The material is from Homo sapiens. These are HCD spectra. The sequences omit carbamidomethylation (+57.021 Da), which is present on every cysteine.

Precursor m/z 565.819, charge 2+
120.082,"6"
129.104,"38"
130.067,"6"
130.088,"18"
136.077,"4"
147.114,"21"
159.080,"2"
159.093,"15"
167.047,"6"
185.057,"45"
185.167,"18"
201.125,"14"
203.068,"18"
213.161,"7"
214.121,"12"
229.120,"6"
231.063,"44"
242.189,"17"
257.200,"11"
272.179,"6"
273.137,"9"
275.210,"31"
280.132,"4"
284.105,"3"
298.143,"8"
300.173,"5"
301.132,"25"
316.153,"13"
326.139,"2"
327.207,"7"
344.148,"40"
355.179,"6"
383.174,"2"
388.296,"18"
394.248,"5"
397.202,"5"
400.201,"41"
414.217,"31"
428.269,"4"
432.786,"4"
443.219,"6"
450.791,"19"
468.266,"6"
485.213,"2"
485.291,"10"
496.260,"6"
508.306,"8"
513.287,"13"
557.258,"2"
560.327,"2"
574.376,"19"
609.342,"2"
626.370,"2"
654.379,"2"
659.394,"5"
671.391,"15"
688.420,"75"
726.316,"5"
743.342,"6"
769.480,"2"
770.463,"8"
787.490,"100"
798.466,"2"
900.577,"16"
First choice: DDIVNWLKK (99%)
Modified residues: none | Explained intensity: 85% | Cleavages seen: 8 of 8 | Taxon: Homo sapiens | Measured neutral mass: 1129.623 Da | Residues whose order the peaks leave open: none
Fragment assignments: 129.10: y1-H2O, 130.09: y1-NH3, 147.11: y1, 159.09: Imm-W, 185.17: int(IV-CO), 201.13: int(DI-CO), 203.07: a2, 213.16: int(IV), 214.12: int(VN), 229.12: int(DI), 231.06: b2, 242.19: int(LK), 257.20: y2-H2O, 272.18: int(WL-CO), 273.14: int(NW-CO), 275.21: y2, 300.17: int(WL), 301.13: int(NW), 316.15: a3, 326.14: b3-H2O, 327.21: int(IVN), 344.15: b3, 388.30: y3, 394.25: y6²⁺, 400.20: int(VNW), 414.22: int(NWL), 428.27: int(WLK), 443.22: b4, 450.79: y7²⁺, 508.31: y8²⁺, 513.29: int(IVNW), 557.26: b5, 574.38: y4, 671.39: y5-NH3, 688.42: y5, 726.32: b6-NH3, 743.34: b6, 770.46: y6-NH3, 787.49: y6, 900.58: y7